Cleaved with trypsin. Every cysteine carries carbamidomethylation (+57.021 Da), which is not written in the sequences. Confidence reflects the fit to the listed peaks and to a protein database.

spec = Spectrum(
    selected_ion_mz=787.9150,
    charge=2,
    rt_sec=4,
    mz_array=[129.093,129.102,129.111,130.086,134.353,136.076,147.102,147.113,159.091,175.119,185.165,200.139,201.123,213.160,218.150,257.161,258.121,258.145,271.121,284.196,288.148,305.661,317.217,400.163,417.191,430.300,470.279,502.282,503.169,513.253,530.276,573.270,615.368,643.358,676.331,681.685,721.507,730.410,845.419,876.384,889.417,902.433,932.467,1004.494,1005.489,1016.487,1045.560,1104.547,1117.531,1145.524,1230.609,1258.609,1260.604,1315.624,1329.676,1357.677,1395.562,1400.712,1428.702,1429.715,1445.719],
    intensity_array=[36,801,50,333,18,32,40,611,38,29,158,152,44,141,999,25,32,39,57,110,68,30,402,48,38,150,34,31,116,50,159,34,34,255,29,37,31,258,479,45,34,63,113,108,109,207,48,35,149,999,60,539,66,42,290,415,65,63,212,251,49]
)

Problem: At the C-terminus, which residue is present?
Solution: Lysine, i.e. K.

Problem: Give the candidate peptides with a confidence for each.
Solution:
#1 MREIISDGNELVAK - 0.99

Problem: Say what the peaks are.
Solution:
y2 218.15
b10 1145.52
y1-18 129.10
y1 147.11
b11 1258.61
b7 845.42
b12 1357.68
y3 317.22
y1-17 130.09
a12 1329.68
y7 730.41
b5 643.36
b13+i 1429.72
b13 1428.70
b9 1016.49
b4 530.28
internal LV-28 185.17
y2-18 200.14
y4 430.30
a10 1117.53
internal LV 213.16
y9 932.47
internal LVA 284.20
b2 288.15
b8 902.43
a13 1400.71
a11 1230.61
b2-17 271.12
b4-17 513.25
y10 1045.56
b3-17 400.16
y2-17 201.12
b3 417.19
b10(2+) 573.27
a5 615.37
a4 502.28

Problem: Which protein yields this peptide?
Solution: 2-oxoglutarate synthase subunit alpha (BIZ48_02815, A0A0K9MSJ2, Helicobacter pylori), residues 1 to 14; the same sequence is also encoded elsewhere (other genes: 31).